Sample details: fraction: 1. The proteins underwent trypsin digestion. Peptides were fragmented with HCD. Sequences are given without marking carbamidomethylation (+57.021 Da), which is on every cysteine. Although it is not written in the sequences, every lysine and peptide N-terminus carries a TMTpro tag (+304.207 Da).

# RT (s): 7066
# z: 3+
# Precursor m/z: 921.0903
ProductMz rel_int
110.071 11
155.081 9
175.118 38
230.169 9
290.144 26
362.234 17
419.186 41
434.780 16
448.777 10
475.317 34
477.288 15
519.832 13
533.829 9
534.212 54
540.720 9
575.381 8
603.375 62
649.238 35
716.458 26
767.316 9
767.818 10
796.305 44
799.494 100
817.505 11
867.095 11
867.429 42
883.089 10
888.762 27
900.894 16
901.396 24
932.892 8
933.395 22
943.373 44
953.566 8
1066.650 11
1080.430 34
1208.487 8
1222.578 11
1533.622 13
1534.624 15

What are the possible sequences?
GLQLT(+79.97)PGIGGM(+15.99)QQHFFDDEDR (confident)

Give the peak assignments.
175.12: y1+, 290.14: y2+, 419.19: y3+, 534.21: y4+, 649.24: y5+, 796.31: y6+, 943.37: y7+, 1080.43: y8+, 540.72: y8++, 1208.49: y9+, 932.89: y16++, 362.23: b1+, 475.32: b2+, 603.38: b3+, 716.46: b4+, 1533.62: y13-CH4SO+, 900.89: y16-CH4SO++, 799.49: b5-H3PO4+, 953.57: b7-H3PO4+, 1066.65: b8-H3PO4+, 575.38: a3+, 155.08: PG internal, 110.07: H immonium, 901.40: y16-CH4SO++ isotope, 1534.62: y13-CH4SO+ isotope

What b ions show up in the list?
b1, b2, b3 and b4.